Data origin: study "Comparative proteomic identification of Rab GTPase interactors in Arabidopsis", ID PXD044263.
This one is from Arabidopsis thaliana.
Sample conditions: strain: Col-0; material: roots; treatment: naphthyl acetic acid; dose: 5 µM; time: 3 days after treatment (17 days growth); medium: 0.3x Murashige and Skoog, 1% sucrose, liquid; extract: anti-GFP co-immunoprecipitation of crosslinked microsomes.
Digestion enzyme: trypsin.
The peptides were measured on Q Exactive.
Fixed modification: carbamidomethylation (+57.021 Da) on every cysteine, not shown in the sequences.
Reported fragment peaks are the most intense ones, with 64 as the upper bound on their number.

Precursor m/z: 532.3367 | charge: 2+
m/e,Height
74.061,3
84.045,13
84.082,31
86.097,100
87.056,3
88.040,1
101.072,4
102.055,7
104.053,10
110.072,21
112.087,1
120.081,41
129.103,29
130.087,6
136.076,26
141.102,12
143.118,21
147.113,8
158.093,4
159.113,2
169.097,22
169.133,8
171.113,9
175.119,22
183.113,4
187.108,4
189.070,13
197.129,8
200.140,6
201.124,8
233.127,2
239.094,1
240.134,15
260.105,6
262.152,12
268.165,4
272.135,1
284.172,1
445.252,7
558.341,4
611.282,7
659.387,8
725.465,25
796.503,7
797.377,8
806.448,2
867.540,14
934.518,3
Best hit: VPAAPVQLIR
P(correct): 90%
Precursor mass error: +3.6 ppm; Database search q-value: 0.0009; Order taken from the database: V1-P2, P5-I9
Explained peaks: 84.05 = Imm-Q-NH3, 86.10 = Imm-L/I, 101.07 = Imm-Q, 112.09 = Imm-R-NH3, 158.09 = y1-NH3, 169.13 = a2, 175.12 = y1, 197.13 = b2, 240.13 = int PAA, 268.17 = b3, 725.47 = y6, 796.50 = y7, 867.54 = y8
Further peaks fit a co-eluting peptide: MGAFTLGVNR/2 at m/z 533.28, with 189.07 = b2, 260.11 = b3, 445.25 = y4, 659.39 = y6, 806.45 = y7